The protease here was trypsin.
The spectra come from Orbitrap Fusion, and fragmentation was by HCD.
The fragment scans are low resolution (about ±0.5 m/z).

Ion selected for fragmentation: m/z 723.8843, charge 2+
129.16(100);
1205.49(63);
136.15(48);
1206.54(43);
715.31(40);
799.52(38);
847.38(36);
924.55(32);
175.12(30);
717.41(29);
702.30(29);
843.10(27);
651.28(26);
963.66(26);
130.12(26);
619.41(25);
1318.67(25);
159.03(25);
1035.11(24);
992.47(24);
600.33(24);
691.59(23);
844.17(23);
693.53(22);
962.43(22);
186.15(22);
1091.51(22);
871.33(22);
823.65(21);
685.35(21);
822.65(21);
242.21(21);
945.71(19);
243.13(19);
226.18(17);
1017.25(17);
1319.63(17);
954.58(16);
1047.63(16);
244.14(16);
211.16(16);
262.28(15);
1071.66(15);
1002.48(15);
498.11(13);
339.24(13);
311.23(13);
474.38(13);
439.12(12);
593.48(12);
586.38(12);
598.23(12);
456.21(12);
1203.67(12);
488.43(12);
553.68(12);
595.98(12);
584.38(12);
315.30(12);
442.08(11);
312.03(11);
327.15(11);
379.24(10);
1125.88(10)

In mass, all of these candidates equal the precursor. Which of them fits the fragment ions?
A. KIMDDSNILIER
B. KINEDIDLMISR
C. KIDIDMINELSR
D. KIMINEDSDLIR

Option B, KINEDIDLMISR.

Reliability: near certain, 99%
Matched peaks: y1 (175.12), b2 (242.21), y2 (262.28), b3-NH3 (339.24), b10 2+ (593.48), b5 (600.33), y5 (619.41), a6 (685.35), prec-H2O 2+ (715.31), y6-NH3 (717.41), y7 (847.38), b8-NH3 (924.55), y8 (962.43), y9 (1091.51), y10 (1205.49), y10 M+1 (1206.54), y11 (1318.67), y11 M+1 (1319.63)